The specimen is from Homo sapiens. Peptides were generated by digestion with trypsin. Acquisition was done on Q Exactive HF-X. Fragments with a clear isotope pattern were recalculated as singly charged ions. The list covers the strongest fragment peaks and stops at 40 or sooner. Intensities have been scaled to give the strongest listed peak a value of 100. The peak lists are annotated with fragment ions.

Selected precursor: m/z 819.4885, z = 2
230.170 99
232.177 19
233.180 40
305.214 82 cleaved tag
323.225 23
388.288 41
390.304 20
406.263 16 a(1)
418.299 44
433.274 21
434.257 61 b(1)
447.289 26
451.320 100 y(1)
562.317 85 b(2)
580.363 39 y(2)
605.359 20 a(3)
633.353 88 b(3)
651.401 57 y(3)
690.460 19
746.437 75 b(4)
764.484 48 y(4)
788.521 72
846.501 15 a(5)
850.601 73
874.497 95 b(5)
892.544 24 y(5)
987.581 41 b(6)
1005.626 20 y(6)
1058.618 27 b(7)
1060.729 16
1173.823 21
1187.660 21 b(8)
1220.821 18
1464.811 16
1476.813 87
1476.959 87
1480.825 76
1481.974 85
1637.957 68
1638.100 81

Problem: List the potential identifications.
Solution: [+304.2071]-EQALQLAQ[+0.9840]K[+304.2071] [99%]

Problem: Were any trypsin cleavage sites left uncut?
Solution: None present.

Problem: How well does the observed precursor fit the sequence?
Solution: The computed m/z is 819.4895; the error is therefore -1.3 ppm.